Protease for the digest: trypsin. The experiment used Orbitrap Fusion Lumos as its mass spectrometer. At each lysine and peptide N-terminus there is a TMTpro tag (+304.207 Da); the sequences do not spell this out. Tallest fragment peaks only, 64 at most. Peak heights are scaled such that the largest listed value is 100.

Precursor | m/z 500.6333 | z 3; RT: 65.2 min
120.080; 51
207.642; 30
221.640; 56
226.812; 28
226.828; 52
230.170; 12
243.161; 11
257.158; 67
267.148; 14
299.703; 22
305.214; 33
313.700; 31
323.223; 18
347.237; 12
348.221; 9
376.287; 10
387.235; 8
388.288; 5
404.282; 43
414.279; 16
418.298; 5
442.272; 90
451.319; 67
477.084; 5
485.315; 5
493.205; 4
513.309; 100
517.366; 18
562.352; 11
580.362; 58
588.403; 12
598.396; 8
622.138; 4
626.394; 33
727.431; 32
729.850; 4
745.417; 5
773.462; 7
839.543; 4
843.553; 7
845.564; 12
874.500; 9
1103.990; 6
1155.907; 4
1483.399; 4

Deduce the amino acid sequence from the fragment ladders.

Precursor (3+) at m/z 500.6333: neutral mass 1498.878 Da.

y ions, from the C-terminus, starting at water plus a proton (19.018):
y1 451.319: +432.301 = K(+304.21)
y2 580.362: +129.043 = E
y3 727.431: +147.069 = F
y4 874.500: +147.069 = F
Remainder from the last y ion to MH+: 625.39 = a gap of unknown composition

b series, N-terminal end first, starting from the mass of a proton (1.007):
b1 442.272: +441.265 = H with the terminal +304.21
b2 513.309: +71.037 = A
b3 626.394: +113.085 = L/I
b4 773.462: +147.068 = F
(MH+ - H2O) less the final b ion: 708.41 = a gap of unknown composition

matched_peptide = HALFFEK; calculated_mass = 1498.879 Da. Telling L from I takes more than these masses.

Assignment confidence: 99%
Assignments: immonium F = 120.080, b(1)^2+ = 221.640, b(2)^2+ = 257.158, intact tag = 305.214, b(3)^2+ = 313.700, b(4)^2+ = 387.235, a(1) = 414.279, b(1) = 442.272, y(1) = 451.319, a(2) = 485.315, b(2) = 513.309, y(2)-18 = 562.352, y(2) = 580.362, a(3) = 598.396, b(3) = 626.394, y(3) = 727.431, b(4) = 773.462, y(4) = 874.500